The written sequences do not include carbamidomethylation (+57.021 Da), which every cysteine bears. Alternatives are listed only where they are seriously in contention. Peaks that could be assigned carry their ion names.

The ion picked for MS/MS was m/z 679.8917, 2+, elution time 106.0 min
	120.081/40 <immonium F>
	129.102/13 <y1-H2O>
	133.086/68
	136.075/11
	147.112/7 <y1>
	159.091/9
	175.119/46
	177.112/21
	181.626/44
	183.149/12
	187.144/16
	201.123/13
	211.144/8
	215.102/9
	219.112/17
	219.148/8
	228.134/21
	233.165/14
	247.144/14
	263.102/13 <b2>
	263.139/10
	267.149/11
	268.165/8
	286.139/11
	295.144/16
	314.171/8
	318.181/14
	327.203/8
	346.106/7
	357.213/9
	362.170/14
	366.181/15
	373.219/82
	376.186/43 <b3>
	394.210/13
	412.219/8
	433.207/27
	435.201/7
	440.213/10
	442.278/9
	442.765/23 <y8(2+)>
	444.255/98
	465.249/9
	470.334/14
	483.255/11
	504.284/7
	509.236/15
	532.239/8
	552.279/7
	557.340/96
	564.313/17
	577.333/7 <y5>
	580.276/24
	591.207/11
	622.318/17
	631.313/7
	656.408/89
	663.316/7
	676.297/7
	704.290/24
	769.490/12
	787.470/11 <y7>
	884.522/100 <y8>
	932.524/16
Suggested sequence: FDIVPPLPFVSK (prob. 99%)
PTMs: none; Monoisotopic mass: 1357.7646 Da; Mass error: +3.1 ppm; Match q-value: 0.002; Stretches of unproven order: F1-D2, P6-L7, P8-S11

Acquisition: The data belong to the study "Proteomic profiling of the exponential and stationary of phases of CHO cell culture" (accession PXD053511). The sample material stems from Cricetulus griseus. Proteolysis was carried out with trypsin. Which instrument and fragmentation? Orbitrap Eclipse and HCD.